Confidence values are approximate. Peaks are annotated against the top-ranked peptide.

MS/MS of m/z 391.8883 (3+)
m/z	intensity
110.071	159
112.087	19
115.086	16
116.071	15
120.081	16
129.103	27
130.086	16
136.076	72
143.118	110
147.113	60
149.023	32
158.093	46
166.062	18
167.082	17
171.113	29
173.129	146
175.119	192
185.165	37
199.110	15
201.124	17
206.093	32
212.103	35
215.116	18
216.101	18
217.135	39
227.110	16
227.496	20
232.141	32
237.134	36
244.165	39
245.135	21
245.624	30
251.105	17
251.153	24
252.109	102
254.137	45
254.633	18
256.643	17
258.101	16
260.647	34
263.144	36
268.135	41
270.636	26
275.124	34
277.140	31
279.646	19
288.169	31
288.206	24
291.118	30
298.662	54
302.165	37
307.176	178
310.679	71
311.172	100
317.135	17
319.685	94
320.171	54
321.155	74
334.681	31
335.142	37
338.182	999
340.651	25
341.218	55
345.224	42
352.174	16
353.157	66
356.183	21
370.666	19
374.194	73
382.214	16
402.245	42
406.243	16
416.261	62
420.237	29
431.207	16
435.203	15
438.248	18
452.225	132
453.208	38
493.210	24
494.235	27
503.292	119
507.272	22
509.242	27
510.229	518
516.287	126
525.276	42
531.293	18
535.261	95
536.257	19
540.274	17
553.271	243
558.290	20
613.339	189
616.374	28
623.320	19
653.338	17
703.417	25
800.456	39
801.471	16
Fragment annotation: 175.119 -> y1 | 232.141 -> y2 | 345.224 -> y3 | 416.261 -> y4 | 503.292 -> y5 | 616.374 -> y6 | 703.417 -> y7 | 800.456 -> y8 | 237.134 -> b2 | 374.194 -> b3 | 279.646 -> b5^2 | 158.093 -> y1-17 | 215.116 -> y2-17 | 356.183 -> b3-18 | 540.274 -> b5-18 | 270.636 -> b5-18^2 | 110.071 -> imm(H) | 112.087 -> imm(R-17)
Putative peptide: VHHPSLSALGR
P(correct): 99%
Elemental formula: C51H84N18O14; Theoretical neutral mass: 1172.6414 Da; Error: +1.4 ppm; Intensity explained: 16%; Bond coverage: 9 of 10; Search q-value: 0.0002; Organism: Bos taurus; Order taken from the database: V1-H2

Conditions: Sample source (organism): Bos taurus. Recorded for this sample: strain: Holstein; material: rumen epithelium. enzyme=trypsin. Instrument: Q Exactive HF, HCD.